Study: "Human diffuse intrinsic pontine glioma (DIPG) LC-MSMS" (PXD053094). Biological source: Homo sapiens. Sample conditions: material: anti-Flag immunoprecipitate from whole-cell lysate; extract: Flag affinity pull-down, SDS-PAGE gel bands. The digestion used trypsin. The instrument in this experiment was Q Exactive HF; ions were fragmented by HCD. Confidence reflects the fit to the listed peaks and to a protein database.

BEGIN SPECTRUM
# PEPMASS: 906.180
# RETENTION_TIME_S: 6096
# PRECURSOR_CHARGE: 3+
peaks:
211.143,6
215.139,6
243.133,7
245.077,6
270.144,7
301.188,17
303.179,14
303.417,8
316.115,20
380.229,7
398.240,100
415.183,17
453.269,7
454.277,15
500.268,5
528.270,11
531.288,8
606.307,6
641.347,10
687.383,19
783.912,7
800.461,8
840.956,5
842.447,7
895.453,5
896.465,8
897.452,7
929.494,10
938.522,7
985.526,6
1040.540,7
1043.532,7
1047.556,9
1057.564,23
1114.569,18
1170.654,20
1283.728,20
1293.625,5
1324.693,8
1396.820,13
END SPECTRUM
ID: (+57.02)-LTEVKDELEPLLELVEQGIIPPGK - speculative
Precursor neutral mass: 2715.518 Da
What each peak is: 301.19 y3 | 398.24 y4 | 938.52 y9 | 500.27 b4 | 985.53 b8 | 1114.57 b9 | 606.31 b10^2 | 1324.69 b11 | 783.91 b13^2 | 380.23 y4-H2O | 453.27 LEPL internal